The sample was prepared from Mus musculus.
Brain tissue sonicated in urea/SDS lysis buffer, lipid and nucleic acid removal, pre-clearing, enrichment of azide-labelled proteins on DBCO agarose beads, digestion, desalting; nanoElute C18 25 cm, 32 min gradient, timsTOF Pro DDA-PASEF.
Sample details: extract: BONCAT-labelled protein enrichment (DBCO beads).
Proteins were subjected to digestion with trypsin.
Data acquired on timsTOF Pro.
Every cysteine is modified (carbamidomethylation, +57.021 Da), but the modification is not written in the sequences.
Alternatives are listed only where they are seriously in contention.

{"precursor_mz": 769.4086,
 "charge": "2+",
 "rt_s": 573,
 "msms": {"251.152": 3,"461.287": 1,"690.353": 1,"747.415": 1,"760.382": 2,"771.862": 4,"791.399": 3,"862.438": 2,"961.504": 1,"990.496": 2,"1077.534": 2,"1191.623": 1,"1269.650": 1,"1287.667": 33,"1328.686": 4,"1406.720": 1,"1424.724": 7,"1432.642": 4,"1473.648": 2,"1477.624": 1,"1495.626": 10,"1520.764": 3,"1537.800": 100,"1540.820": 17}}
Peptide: IHPLSQATGGSSNIR [99%]
PTMs: none
Intensity explained: 76%
Taxon: Mus musculus
Residues the ladder does not order: P3-L4, G9-R15
Fragment matches: 1537.800 (prec), 1287.667 (y13), 1424.724 (y14), 791.399 (y8), 251.152 (b2), 862.438 (y9), 1077.534 (y11), 990.496 (y10), 1269.650 (y13-H2O), 461.287 (b4), 690.353 (y7), 1406.720 (y14-H2O), 747.415 (b7)